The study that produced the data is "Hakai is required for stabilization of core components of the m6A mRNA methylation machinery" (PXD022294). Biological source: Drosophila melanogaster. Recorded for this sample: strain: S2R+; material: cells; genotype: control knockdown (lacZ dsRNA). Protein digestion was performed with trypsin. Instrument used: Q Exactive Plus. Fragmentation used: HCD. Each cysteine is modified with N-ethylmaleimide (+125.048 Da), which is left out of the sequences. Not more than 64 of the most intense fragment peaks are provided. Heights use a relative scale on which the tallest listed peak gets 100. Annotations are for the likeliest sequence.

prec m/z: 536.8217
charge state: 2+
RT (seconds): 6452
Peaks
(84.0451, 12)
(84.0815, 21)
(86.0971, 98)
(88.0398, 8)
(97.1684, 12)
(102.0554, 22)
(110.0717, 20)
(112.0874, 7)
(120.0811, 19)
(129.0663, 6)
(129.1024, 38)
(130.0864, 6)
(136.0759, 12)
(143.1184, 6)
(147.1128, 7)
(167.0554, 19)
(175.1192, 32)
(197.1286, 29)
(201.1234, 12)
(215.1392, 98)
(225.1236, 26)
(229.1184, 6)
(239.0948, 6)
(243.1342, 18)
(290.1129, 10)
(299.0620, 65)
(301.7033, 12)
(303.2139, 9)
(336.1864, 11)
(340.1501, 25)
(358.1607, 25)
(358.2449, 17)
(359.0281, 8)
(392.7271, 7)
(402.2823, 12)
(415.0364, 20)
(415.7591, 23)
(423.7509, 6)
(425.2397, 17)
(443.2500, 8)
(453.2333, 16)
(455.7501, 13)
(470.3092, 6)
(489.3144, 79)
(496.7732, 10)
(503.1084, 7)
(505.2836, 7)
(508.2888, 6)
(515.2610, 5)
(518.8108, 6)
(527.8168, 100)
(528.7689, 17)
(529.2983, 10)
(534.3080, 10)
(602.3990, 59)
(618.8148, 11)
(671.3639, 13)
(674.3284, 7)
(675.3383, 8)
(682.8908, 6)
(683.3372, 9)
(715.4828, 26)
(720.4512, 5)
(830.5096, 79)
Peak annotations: y1 +R (175.1192); y2 +K (303.2139); y3 +V (402.2823); b2 +TL (215.1392); b6 (671.3639); b2-H2O (197.1286); prec-H2O^2 (527.8168); internal LDE-H2O (340.1501); internal LDE (358.1607); Imm-E-H2O (84.0451); Imm-K-NH3 (84.0815); Imm-L/I (86.0971); Imm-D (88.0398); Imm-E (102.0554); Imm-R-NH3 (112.0874)
Best match: TLDEVLVKR [55%]